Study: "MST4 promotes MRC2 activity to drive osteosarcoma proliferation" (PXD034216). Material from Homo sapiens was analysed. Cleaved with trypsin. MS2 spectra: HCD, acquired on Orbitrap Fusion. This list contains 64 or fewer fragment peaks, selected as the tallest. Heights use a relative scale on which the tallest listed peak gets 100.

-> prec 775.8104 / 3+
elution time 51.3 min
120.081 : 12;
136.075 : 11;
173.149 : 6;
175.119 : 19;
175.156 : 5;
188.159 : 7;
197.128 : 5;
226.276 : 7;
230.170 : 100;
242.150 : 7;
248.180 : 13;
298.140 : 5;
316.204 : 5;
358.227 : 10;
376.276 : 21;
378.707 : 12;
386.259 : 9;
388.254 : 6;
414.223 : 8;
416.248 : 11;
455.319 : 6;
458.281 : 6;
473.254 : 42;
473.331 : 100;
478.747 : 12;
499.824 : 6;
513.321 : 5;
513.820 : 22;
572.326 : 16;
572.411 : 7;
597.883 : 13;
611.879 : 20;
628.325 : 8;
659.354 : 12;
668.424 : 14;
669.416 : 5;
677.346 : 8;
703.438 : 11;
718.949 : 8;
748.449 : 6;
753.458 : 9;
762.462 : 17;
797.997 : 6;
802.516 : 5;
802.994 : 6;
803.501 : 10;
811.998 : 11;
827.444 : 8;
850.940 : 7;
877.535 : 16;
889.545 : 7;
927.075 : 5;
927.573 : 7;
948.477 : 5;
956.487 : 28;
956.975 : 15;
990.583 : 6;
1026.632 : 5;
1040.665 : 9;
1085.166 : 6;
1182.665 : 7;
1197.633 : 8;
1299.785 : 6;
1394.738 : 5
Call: (tmt)-QDVPK(tmt)PVLTSVMVPK(tmt) [very strong, 99%]
Formula: C98[13C]12H188N21[15N]3O27S
Calculated monoisotopic mass: 2324.4110 Da
Mass error: -0.7 ppm
Explained intensity: 58%
Backbone bonds with an ion: 11 of 14
Organism: Homo sapiens
Residues whose order the peaks leave open: P4-K5, P6-V7, M12-V13
Matched peaks:
cleaved tag	230.170
y2	473.331
b2	473.254
b5++	513.820
y1	376.276
b7++	611.879
b10++	762.462
b3	572.326
b8++	668.424
y4	703.438
b11++	811.998
b11-H2O++ isotope	803.501
b1	358.227
b10-H2O++	753.458
b9++	718.949
y13++ isotope	927.573
y6	889.545
b11-H2O++	802.994
y10	1299.785
y7	990.583
y2-H2O	455.319
y13++	927.075
VP internal	197.128
b5	1026.632
y5	802.516
DVPK(tmt) internal	669.416